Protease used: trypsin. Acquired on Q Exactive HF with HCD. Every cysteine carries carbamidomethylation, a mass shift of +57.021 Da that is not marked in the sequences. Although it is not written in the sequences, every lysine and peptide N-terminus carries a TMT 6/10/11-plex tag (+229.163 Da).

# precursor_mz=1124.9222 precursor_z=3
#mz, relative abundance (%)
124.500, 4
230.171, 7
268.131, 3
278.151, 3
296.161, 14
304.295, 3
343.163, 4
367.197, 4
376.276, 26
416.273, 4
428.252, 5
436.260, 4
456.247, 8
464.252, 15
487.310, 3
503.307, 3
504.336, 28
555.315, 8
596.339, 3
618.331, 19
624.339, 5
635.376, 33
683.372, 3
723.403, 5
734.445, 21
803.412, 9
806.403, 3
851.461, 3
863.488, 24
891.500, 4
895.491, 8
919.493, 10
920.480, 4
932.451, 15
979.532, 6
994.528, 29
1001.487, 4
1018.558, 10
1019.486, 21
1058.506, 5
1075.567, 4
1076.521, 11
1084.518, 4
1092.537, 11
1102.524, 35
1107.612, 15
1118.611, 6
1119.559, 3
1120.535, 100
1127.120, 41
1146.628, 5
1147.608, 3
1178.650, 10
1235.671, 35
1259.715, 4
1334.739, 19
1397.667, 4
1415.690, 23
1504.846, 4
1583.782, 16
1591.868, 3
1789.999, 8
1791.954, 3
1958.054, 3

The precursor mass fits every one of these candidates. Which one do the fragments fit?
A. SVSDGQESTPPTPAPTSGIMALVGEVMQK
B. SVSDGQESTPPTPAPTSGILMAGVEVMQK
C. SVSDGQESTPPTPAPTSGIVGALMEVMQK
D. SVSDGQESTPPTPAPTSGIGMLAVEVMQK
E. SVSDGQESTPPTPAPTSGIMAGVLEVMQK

C, sequence SVSDGQESTPPTPAPTSGIVGALMEVMQK.

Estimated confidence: confident
Fragment annotation: 376.276 is y(1) | 504.336 is y(2) | 635.376 is y(3) | 734.445 is y(4) | 863.488 is y(5) | 994.528 is y(6) | 1107.612 is y(7) | 1178.650 is y(8) | 1235.671 is y(9) | 1334.739 is y(10) | 1504.846 is y(12) | 1591.868 is y(13) | 895.491 is y(15)(2+) | 1958.054 is y(17) | 979.532 is y(17)(2+) | 1127.120 is y(20)(2+) | 416.273 is b(2) | 503.307 is b(3) | 618.331 is b(4) | 803.412 is b(6) | 932.451 is b(7) | 1019.486 is b(8) | 1120.535 is b(9) | 1415.690 is b(12) | 1583.782 is b(14) | 487.310 is y(2)-NH3 | 1118.611 is y(20)-NH3(2+) | 1102.524 is b(9)-H2O | 1397.667 is b(12)-H2O | 1092.537 is a(9) | 278.151 is int. TPP-H2O | 296.161 is int. TPP | 343.163 is int. PTSG | 367.197 is int. PTPA | 456.247 is int. PTSGI | 464.252 is int. PPTPA | 555.315 is int. PTSGIV | 230.171 is tag ion